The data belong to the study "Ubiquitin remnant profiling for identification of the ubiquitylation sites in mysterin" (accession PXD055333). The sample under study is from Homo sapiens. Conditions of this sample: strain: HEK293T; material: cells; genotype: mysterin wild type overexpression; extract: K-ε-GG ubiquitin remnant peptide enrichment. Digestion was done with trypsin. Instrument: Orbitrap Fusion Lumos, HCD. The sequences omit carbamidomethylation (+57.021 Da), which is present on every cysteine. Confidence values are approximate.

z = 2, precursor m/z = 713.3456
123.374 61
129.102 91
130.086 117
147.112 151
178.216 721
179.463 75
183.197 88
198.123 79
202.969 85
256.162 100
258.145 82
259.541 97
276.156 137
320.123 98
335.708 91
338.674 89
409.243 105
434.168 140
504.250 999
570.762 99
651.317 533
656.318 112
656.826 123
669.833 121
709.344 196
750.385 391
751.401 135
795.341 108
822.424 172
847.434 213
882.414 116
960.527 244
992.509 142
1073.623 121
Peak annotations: 129.102 -> y1-H2O, 130.086 -> y1-NH3, 147.112 -> y1, 258.145 -> y2-H2O, 276.156 -> y2, 320.123 -> b3, 434.168 -> b4, 504.250 -> y4, 651.317 -> y5, 750.385 -> y6, 992.509 -> y7
Peptide call: DGFNK[GG]VFPMEK - 0.99
Elemental formula: C64H96N16O19S | Share of listed intensity explained: 46% | Cleavages seen: 7 of 10 | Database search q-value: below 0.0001 | Source protein: E3 ubiquitin-protein ligase HECTD1 (HECTD1, Q9ULT8) | Location: 2467-2477 | Neutral mass: 1424.677 Da | Stretches of unproven order: D1-F3, P8-M9